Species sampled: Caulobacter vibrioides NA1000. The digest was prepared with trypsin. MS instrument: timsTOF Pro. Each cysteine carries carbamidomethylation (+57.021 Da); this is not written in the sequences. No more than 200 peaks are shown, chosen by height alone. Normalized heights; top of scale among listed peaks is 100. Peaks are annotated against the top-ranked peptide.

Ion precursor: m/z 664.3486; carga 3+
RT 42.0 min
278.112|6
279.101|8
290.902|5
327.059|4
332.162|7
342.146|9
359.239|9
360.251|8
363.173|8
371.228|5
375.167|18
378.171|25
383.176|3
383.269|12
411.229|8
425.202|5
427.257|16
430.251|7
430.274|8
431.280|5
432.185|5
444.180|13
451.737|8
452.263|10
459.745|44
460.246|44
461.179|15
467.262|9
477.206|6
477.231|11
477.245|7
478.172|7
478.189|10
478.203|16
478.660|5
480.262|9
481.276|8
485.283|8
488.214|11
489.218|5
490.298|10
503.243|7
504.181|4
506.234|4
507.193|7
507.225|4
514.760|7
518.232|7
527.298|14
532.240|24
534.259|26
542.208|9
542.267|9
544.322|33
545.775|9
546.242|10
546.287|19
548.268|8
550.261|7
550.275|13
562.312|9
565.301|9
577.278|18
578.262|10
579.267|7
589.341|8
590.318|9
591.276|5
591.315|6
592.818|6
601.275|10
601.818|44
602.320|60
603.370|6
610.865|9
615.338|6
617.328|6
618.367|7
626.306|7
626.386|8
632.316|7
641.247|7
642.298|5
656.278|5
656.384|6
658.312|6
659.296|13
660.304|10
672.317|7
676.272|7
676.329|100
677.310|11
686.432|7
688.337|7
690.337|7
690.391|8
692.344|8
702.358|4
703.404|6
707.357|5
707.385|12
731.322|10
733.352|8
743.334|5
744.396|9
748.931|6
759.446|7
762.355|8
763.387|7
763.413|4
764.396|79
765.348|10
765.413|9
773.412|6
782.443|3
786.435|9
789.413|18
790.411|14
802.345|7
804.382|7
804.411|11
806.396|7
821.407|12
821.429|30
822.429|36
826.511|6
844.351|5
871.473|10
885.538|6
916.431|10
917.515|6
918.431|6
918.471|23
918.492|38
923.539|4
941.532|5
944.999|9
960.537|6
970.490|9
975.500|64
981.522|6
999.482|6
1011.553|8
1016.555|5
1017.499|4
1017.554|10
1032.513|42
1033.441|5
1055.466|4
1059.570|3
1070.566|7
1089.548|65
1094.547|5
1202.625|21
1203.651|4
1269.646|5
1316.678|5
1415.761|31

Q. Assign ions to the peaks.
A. 359.239: y(3) +AIR, 430.274: y(4) +A, 544.322: y(5) +N, 707.385: y(6) +Y, 764.396: y(7) +G, 821.429: y(8) +G, 918.471: y(9) +P, 459.745: y(9)^2+, 975.500: y(10) +G, 1032.513: y(11) +G, 1089.548: y(12) +G, 1202.625: y(13) +I, 601.818: y(13)^2+, 363.173: b(3) +AQY, 478.189: b(4) +D, 676.329: b(6) +VV, 789.413: b(7) +I, 1016.555: b(10) +IGG, 527.298: y(5)-NH3, 804.411: y(8)-NH3, 658.312: b(6)-H2O, 659.296: b(6)-NH3, 278.112: YN internal, 375.167: PGGY internal, 427.257: DVVI internal, 477.231: YDVV internal, 460.246: y(9)^2+ M+1, 602.320: y(13)^2+ M+1, 660.304: b(6)-NH3 M+1, 790.411: b(7) M+1

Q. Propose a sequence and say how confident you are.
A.
- AQYDVVIIGGGPGGYNAAIR, 0.99